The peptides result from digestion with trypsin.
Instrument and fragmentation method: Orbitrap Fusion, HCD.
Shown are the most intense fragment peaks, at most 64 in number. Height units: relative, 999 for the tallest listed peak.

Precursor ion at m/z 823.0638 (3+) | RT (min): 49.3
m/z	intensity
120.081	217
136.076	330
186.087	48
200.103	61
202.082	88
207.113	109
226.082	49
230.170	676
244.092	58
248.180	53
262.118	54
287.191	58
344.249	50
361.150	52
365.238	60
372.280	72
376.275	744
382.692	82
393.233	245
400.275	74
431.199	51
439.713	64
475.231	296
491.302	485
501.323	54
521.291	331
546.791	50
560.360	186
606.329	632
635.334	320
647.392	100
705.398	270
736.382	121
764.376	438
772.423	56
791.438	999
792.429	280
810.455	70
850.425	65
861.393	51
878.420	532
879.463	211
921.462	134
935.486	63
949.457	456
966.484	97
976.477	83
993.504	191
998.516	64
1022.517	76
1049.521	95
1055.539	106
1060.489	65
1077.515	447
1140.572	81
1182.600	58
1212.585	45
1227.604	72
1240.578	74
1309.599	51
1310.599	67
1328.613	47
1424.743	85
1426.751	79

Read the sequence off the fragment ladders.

The precursor sits at m/z 823.0638 with charge 3+, so the neutral mass is 2466.170 Da.

From the C-terminus, the y series, with water plus one proton (19.018) as its origin:
y1 376.275: +357.257 = K(+229.16)
y2 491.302: +115.027 = D
y3 606.329: +115.027 = D
y4 705.398: +99.069 = V
y5 792.429: +87.031 = S
y6 879.463: +87.034 = S
y7 993.504: +114.041 = N
y8 1140.572: +147.068 = F
y9 1227.604: +87.032 = S
From the last y ion to the intact peptide (MH+): 1239.57 = a gap, left open

The b-ion series, read from the N-terminus, with a start of 1.007 (one proton):
b1 393.233: +392.226 = Y with the terminal +229.16
b2 521.291: +128.058 = Q
b3 635.334: +114.043 = N
b4 764.376: +129.042 = E
b5 878.420: +114.044 = N
b6 949.457: +71.037 = A
b7 1077.515: +128.058 = Q
b8 1240.578: +163.063 = Y

It matches (tmt)-YQNENAQYSFNSSVDDK(tmt), which is 2466.170 Da by calculation.

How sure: 0.99
Annotated peaks: imm(F) = 120.081; imm(Y) = 136.076; internal NA = 186.087; internal AQ = 200.103; internal NS = 202.082; internal NE-H2O = 226.082; tag ion = 230.170; internal NE = 244.092; internal FN = 262.118; a1 = 365.238; y1 = 376.275; b1 = 393.233; y2 = 491.302; b2 = 521.291; y3 = 606.329; b3 = 635.334; y4 = 705.398; a4 = 736.382; b4 = 764.376; y5 = 792.429; a5 = 850.425; b5-NH3 = 861.393; b5 = 878.420; y6 = 879.463; a6 = 921.462; b6 = 949.457; y7-NH3 = 976.477; y7 = 993.504; a7 = 1049.521; b7-NH3 = 1060.489; b7 = 1077.515; y8 = 1140.572; a8 = 1212.585; y9 = 1227.604; b8 = 1240.578; b9-H2O = 1309.599; b9-H2O isotope = 1310.599